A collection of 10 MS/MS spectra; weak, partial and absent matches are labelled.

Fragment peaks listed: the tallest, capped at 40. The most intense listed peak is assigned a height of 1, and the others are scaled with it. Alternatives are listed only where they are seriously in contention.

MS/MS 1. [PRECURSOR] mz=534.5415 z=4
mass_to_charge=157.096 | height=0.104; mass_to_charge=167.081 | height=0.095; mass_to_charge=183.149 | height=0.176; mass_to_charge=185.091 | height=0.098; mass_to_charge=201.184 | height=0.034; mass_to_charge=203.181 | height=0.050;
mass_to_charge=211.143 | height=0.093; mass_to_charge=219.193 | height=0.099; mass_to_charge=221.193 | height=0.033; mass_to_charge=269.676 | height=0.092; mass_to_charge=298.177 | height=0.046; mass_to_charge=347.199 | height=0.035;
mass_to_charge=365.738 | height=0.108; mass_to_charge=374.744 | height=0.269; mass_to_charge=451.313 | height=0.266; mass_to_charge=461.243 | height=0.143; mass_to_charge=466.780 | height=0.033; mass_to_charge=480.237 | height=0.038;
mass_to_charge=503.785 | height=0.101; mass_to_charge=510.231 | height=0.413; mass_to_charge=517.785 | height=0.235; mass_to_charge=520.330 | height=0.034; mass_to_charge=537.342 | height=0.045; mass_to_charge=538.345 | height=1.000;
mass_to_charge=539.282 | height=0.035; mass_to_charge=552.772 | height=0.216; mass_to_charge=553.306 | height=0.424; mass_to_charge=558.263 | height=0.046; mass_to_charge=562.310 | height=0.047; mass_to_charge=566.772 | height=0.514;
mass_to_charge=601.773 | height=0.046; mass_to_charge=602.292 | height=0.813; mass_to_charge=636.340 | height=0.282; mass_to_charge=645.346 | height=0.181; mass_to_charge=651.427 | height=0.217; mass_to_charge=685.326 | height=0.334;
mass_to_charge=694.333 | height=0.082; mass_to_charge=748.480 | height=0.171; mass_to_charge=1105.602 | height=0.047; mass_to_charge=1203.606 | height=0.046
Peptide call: (+304.21)-RYS(+79.97)NNLAPSPLSK(+304.21)
Reliability: confident, 99%
Modified residues: an iTRAQ 8-plex tag on the N-terminus, phosphorylation on S3 and an iTRAQ 8-plex tag on K13
Chemical formula: C77[13C]14H152N25[15N]2O29P
Mass error: -1.3 ppm
Measured neutral mass: 2134.137 Da
Order not shown by the fragments: R1-N5, P8-S9
Peak annotations: int. PS-CO 157.096; int. PS-H2O 167.081; int. PL-CO 183.149; int. PS 185.091; int. PL 211.143; y(2)++ 269.676; b(3)-H3PO4++ 347.199; y(4)-H2O++ 365.738; y(4)++ 374.744; y(1) 451.313; b(5)-H3PO4++ 461.243; y(6)++ 466.780; b(5)++ 510.231; b(6)-H3PO4++ 517.785; y(2)-H2O 520.330; y(2) 538.345; b(7)-H3PO4++ 553.306; b(6)-NH3++ 558.263; b(6)++ 566.772; b(7)++ 602.292; b(9)-H3PO4++ 645.346; y(3) 651.427; b(9)-H2O++ 685.326; b(9)++ 694.333; y(4) 748.480; b(7)-H3PO4 1105.602

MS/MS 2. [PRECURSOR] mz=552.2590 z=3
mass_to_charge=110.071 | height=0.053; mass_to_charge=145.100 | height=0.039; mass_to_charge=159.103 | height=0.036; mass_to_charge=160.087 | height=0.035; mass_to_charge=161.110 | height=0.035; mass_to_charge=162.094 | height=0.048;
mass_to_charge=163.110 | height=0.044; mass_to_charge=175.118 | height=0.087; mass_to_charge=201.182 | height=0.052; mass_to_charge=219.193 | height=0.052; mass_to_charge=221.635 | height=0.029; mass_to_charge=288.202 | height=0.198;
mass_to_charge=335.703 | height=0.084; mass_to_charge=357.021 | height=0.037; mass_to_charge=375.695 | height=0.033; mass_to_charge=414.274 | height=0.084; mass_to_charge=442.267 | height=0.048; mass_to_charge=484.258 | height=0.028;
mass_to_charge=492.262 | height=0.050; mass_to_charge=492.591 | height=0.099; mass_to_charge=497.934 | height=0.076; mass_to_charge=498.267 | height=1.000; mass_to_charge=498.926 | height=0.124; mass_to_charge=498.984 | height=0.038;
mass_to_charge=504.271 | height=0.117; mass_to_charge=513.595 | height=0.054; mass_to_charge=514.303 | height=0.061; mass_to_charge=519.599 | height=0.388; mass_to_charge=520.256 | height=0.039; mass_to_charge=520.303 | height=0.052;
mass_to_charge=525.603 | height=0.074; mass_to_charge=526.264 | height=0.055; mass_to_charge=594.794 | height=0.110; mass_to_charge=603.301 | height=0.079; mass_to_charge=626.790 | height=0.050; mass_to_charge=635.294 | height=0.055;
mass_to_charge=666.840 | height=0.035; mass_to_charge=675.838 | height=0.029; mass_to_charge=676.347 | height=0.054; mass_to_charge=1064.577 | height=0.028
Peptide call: (+304.21)-HM(+15.99)S(+79.97)NDRPELR
Reliability: confident, 98%
Modified residues: an iTRAQ 8-plex tag on the N-terminus, oxidation on M2 and phosphorylation on S3
Chemical formula: C57[13C]7H108N22[15N]O24PS
Mass error: -3.0 ppm
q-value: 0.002
Measured neutral mass: 1653.755 Da
Order not shown by the fragments: M2-D5, P7-E8
Peak annotations: imm H 110.071; y(1) 175.118; b(1)++ 221.635; y(2) 288.202; y(5)++ 335.703; a(1) 414.274; b(1) 442.267; y(4) 514.303; precursor-H3PO4+++ 519.599; b(8)-H3PO4++ 635.294

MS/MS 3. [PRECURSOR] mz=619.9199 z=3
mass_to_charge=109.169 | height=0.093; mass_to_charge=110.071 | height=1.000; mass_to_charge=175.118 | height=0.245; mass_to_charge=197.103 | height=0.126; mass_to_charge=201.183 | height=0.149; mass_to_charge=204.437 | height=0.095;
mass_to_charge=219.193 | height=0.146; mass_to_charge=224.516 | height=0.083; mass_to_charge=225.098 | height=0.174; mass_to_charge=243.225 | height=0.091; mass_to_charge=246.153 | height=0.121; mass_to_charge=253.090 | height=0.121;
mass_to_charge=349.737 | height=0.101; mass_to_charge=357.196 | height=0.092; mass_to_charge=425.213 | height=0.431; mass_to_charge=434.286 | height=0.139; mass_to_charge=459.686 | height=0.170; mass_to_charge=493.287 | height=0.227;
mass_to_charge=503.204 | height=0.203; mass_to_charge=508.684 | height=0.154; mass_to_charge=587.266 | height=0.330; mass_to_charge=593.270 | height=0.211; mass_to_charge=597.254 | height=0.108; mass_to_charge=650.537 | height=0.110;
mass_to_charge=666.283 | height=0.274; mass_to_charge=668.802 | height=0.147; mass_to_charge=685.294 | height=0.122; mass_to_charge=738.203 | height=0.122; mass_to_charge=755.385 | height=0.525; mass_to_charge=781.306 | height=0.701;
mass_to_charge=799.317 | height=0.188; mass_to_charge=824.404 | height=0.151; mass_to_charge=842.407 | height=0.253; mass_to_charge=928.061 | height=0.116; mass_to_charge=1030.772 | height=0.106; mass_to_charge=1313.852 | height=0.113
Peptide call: (+304.21)-TSFDSHDS(+79.97)GDYSR
Reliability: confident, 99%
Modified residues: an iTRAQ 8-plex tag on the N-terminus and phosphorylation on S8
Chemical formula: C67[13C]7H109N21[15N]O32P
Mass error: -7.7 ppm
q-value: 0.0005
Measured neutral mass: 1856.738 Da
Order not shown by the fragments: T1-S2, F3-D4, H6-S8, G9-D10, Y11-S12
Peak annotations: imm H 110.071; y(1) 175.118; int. SH-CO 197.103; int. SH 225.098; int. HD 253.090; y(3) 425.213; y(8)-H3PO4++ 459.686; b(2) 493.287; y(9)-H3PO4++ 503.204; y(8)++ 508.684; precursor-H3PO4+++ 587.266; y(5) 597.254; y(6)-H3PO4 666.283; b(4) 755.385; y(7)-H3PO4 781.306; b(5)-H2O 824.404; b(5) 842.407

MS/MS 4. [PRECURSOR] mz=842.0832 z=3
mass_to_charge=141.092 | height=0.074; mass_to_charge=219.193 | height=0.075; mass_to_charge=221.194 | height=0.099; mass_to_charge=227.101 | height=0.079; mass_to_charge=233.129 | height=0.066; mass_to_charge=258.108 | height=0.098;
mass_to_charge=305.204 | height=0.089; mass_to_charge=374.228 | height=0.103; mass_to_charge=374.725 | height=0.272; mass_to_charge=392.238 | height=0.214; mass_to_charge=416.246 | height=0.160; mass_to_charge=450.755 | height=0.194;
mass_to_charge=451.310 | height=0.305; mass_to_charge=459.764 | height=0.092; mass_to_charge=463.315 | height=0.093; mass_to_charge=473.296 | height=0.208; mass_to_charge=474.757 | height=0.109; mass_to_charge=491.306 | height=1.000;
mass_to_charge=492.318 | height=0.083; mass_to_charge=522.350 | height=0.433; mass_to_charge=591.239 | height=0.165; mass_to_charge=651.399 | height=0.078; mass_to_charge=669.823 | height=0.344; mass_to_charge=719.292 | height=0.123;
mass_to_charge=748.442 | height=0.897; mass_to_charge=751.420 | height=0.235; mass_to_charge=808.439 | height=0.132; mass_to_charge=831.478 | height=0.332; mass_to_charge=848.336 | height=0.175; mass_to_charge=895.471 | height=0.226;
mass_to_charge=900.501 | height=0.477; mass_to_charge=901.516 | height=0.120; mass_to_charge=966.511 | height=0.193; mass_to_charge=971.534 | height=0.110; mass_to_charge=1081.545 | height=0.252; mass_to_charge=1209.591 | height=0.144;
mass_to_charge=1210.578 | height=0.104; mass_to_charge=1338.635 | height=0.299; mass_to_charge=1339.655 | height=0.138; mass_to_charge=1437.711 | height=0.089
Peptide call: (+304.21)-SVPYGSADQEVAST(+79.97)PEAK(+304.21)
Reliability: probable, 95%
Modified residues: an iTRAQ 8-plex tag on the N-terminus, phosphorylation on T14 and an iTRAQ 8-plex tag on K18
Chemical formula: C92[13C]14H171N26[15N]2O40P
Mass error: -3.1 ppm
Measured neutral mass: 2523.228 Da
Order not shown by the fragments: P3-Y4, A12-T14
Peak annotations: int. PE 227.101; int. QE 258.108; y(4)++ 374.725; b(1) 392.238; y(5)-H3PO4++ 416.246; y(1) 451.310; y(6)-H3PO4++ 459.764; a(2) 463.315; b(2)-H2O 473.296; b(2) 491.306; y(2) 522.350; y(3) 651.399; y(4) 748.442; b(4) 751.420; b(5) 808.439; y(5)-H3PO4 831.478; b(6) 895.471; b(7) 966.511; b(8) 1081.545; b(9) 1209.591; b(10) 1338.635; b(11) 1437.711

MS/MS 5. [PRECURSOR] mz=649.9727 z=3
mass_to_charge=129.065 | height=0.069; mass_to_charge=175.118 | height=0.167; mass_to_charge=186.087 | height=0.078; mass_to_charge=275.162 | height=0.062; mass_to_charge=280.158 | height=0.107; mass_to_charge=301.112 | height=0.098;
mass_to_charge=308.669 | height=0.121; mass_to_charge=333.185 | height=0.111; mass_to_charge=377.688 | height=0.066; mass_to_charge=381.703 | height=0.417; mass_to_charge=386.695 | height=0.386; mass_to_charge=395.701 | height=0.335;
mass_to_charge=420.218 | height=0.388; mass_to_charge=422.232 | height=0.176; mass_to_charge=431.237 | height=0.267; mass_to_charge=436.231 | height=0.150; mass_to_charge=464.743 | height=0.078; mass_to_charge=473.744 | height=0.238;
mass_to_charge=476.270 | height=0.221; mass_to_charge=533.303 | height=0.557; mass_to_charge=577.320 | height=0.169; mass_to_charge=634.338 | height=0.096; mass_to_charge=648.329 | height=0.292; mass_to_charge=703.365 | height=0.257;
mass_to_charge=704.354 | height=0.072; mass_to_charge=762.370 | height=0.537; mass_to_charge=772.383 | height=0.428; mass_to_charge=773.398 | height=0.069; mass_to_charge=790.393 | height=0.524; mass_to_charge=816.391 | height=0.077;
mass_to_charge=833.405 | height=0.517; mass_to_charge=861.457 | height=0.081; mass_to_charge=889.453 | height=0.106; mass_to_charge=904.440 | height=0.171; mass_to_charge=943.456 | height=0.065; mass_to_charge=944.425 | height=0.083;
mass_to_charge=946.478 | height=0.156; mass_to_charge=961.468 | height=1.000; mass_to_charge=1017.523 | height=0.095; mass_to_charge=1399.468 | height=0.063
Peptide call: (+304.21)-GNTGS(+79.97)SVGAANDLSSAR
Reliability: likely, 70%
Also possible: (+304.21)-GNTGSS(+79.97)VGAANDLSSAR (unlikely, 25%)
Localization is not certain.
Measured neutral mass: 1946.896 Da
Peak annotations (first sequence): int. GA 129.065; y(1) 175.118; int. AN 186.087; int. AND 301.112; y(3) 333.185; y(4) 420.218; b(2) 476.270; y(5) 533.303; b(3) 577.320; b(4) 634.338; y(6) 648.329; b(5)-H3PO4 703.365; y(7) 762.370; b(6)-H3PO4 790.393; y(8)-NH3 816.391; y(8) 833.405; b(7)-H3PO4 889.453; y(9) 904.440; y(10)-H2O 943.456; y(10)-NH3 944.425; b(8)-H3PO4 946.478; y(10) 961.468; b(9)-H3PO4 1017.523

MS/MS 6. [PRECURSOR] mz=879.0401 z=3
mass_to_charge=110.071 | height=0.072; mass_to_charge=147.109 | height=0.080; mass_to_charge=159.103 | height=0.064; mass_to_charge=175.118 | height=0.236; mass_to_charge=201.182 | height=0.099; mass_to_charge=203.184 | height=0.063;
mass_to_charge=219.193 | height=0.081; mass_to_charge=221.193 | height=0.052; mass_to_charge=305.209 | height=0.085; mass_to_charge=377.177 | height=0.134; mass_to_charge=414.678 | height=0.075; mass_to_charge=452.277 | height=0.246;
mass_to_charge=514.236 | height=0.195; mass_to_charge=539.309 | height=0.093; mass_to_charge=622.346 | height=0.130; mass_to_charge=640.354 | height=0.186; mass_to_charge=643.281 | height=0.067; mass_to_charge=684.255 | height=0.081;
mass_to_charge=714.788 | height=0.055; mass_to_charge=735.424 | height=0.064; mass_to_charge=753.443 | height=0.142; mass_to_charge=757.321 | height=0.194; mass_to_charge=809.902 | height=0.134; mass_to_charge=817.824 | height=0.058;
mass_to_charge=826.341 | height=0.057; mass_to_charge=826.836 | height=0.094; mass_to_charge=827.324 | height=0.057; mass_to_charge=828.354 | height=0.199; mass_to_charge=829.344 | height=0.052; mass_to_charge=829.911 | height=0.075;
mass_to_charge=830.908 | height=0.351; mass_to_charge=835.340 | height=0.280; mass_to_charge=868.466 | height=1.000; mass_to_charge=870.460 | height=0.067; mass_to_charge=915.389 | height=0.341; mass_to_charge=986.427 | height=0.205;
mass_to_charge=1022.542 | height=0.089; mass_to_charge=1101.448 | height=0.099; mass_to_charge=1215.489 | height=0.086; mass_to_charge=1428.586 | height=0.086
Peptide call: (+304.21)-FSTIDPGSGSS(+79.97)NDASANEHSDR
Reliability: possible, 45%
Also possible: (+304.21)-FSTIDPGSGS(+79.97)SNDASANEHSDR (possible, 45%)
Localization is not certain.
Measured neutral mass: 2634.098 Da
Peak annotations (first sequence): imm H 110.071; y(1) 175.118; whole tag 305.209; y(3) 377.177; y(7)++ 414.678; b(1) 452.277; y(4) 514.236; b(2) 539.309; b(3)-H2O 622.346; b(3) 640.354; y(5) 643.281; y(14)-H3PO4++ 714.788; b(4)-H2O 735.424; b(4) 753.443; y(6) 757.321; y(7) 828.354; y(17)-H3PO4++ 835.340; b(5) 868.466; y(8) 915.389; y(9) 986.427; b(7) 1022.542; y(10) 1101.448; y(11) 1215.489; y(14)-H3PO4 1428.586

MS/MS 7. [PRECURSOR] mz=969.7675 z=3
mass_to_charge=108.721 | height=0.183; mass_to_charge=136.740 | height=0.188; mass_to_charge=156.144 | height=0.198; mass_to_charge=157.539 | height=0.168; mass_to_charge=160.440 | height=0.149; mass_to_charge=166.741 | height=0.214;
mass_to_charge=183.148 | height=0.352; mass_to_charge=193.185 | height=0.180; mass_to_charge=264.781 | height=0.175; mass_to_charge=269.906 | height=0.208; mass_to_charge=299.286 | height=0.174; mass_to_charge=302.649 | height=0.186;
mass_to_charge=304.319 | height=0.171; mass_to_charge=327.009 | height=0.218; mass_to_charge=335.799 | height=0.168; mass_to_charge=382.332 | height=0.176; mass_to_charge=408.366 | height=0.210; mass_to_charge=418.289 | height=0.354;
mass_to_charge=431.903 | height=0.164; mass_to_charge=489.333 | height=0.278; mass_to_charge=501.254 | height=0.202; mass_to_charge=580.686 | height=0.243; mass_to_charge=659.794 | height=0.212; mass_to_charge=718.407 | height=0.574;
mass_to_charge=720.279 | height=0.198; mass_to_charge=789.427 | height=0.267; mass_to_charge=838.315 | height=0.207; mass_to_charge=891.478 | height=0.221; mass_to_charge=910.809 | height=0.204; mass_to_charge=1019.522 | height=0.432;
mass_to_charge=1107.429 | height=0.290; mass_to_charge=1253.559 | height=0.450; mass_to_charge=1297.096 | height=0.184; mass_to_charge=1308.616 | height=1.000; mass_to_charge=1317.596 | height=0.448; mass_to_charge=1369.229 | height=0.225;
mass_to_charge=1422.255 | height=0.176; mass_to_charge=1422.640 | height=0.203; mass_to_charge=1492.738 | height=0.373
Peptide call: (+304.21)-LANDATESSDIAPINSADAEES(+79.97)M(+15.99)R
Reliability: likely, 65%
Also possible: (+304.21)-LANDATESSDIAPINS(+79.97)ADAEESM(+15.99)R (unlikely, 25%)
Localization is not certain.
Measured neutral mass: 2906.281 Da
Peak annotations (first sequence): b(1) 418.289; b(2) 489.333; b(4) 718.407; b(5) 789.427; b(7) 1019.522; y(10)-H3PO4 1107.429; b(10) 1308.616; y(12)-H3PO4 1317.596; b(12) 1492.738

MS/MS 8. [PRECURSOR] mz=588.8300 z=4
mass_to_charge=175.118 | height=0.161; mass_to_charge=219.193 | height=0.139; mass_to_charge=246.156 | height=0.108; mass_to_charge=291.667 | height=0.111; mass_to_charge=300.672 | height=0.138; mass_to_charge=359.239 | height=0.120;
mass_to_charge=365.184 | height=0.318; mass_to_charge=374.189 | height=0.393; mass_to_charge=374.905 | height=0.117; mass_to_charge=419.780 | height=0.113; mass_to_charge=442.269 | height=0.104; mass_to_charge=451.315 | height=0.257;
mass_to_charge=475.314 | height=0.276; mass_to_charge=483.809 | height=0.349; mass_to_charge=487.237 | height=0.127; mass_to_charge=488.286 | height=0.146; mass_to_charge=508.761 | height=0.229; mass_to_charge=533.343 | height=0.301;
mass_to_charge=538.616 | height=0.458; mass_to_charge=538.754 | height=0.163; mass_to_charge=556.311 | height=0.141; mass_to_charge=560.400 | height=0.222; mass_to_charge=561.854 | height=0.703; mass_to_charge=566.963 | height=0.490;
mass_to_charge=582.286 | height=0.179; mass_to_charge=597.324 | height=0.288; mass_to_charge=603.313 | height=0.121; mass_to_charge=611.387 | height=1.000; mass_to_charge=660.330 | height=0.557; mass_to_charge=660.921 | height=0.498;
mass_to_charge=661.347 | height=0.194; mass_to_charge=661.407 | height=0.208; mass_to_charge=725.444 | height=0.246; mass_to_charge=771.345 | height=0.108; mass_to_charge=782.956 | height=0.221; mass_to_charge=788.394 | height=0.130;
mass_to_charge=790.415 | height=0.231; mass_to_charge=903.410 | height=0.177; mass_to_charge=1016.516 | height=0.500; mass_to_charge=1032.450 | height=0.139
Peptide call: (+304.21)-TK(+304.21)QVGVVEDQGDEIAR
Reliability: confident, 99%
Modified residues: an iTRAQ 8-plex tag on the N-terminus and an iTRAQ 8-plex tag on K2
Chemical formula: C86[13C]14H170N28[15N]2O34
Mass error: +0.1 ppm
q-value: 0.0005
Measured neutral mass: 2351.291 Da
Order not shown by the fragments: T1-K2
Peak annotations: y(1) 175.118; y(2) 246.156; y(3) 359.239; b(2)++ 419.780; b(3)++ 483.809; y(4) 488.286; b(4)++ 533.343; b(5)++ 561.854; y(5) 603.313; b(6)++ 611.387; y(6) 660.330; b(7)++ 660.921; b(8)++ 725.444; b(9)++ 782.956; y(7) 788.394; y(8) 903.410; y(9) 1032.450

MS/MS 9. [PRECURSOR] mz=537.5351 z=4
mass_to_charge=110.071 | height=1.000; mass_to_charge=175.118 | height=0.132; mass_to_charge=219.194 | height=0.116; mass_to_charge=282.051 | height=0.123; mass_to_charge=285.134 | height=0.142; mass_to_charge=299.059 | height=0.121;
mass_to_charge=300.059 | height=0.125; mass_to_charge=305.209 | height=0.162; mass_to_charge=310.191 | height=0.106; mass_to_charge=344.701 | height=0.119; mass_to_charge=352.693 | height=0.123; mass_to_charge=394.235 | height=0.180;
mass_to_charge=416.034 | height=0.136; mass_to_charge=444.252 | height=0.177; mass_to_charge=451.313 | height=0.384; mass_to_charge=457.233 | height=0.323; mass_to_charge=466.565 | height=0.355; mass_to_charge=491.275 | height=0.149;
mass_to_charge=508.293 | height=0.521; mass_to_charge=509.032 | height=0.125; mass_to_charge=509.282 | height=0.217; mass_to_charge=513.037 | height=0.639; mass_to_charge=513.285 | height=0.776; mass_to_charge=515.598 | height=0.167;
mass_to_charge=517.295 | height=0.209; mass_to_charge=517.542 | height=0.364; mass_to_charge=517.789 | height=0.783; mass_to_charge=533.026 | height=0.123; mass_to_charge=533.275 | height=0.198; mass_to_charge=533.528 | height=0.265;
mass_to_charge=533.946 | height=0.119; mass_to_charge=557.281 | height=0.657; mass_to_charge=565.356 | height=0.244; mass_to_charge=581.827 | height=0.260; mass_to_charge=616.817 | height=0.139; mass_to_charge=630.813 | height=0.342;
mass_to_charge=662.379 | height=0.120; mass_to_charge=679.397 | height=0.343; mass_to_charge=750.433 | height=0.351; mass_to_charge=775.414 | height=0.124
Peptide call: (+304.21)-SARS(+79.97)VLDFHANNK(+304.21)
Reliability: likely, 80%
Also possible: (+304.21)-S(+79.97)ARSVLDFHANNK(+304.21) (unlikely, 20%)
Localization is not certain.
Measured neutral mass: 2146.111 Da
Peak annotations (first sequence): imm H 110.071; int. FH 285.134; whole tag 305.209; b(3)++ 310.191; b(4)-H3PO4++ 344.701; b(5)-H3PO4++ 394.235; y(5)++ 444.252; y(1) 451.313; b(9)+++ 466.565; b(7)-H3PO4++ 508.293; precursor-H3PO4++++ 513.037; precursor-H3PO4++++ isotope 513.285; y(6)++ 517.789; precursor-H2O++++ 533.026; precursor-NH3++++ 533.275; precursor-NH3++++ isotope 533.528; b(7)++ 557.281; y(2) 565.356; b(8)-H3PO4++ 581.827; b(8)++ 630.813; y(3)-NH3 662.379; y(3) 679.397; y(4) 750.433

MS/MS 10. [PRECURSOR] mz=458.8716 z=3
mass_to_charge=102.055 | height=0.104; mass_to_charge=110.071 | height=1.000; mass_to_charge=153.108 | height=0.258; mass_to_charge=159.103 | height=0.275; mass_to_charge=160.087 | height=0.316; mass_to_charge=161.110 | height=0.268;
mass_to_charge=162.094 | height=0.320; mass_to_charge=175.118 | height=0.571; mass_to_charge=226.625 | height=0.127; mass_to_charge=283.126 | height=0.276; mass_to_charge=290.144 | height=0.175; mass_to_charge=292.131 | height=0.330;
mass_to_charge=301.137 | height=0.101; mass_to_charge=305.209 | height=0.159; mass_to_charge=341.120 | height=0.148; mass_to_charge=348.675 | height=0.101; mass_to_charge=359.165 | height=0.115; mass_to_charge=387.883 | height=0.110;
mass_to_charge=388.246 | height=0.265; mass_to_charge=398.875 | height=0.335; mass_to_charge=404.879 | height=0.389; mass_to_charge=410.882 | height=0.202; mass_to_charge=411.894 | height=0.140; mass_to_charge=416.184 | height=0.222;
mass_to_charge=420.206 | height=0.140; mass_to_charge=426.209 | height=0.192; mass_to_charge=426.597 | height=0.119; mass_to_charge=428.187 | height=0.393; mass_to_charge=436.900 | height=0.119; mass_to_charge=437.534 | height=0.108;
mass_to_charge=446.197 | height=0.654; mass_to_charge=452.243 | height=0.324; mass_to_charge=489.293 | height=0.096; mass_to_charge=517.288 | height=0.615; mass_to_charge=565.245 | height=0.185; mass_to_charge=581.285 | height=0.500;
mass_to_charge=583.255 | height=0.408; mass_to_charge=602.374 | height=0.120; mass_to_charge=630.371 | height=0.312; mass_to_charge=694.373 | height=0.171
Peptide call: (+304.21)-M(+15.99)ELHSS(+79.97)DR
Reliability: probable, 85%
Also possible: (+304.21)-M(+15.99)ELHS(+79.97)SDR (unlikely, 15%)
Localization is not certain.
Modified residues: an iTRAQ 8-plex tag on the N-terminus, oxidation on M1 and phosphorylation on S6
Chemical formula: C45[13C]7H88N16[15N]O22PS
Mass error: -1.7 ppm
Measured neutral mass: 1373.593 Da
Order not shown by the fragments: H4-S6
Peak annotations (first sequence): imm E 102.055; imm H 110.071; y(1) 175.118; y(2) 290.144; y(5)-H3PO4++ 292.131; whole tag 305.209; y(5)++ 341.120; y(6)-H3PO4++ 348.675; y(3)-H3PO4 359.165; precursor-H3PO4+++ 426.209; precursor-CH4SO+++ 437.534; y(4)-H3PO4 446.197; b(1) 452.243; b(2)-CH4SO 517.288; b(2) 581.285; y(5)-H3PO4 583.255; b(3)-CH4SO 630.371; b(3) 694.373

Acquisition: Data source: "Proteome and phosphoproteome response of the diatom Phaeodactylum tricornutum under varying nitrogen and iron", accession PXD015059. The sample was sourced from Phaeodactylum tricornutum. Peptides were generated by digestion with trypsin. Tandem mass spectra were obtained on LTQ Orbitrap Velos.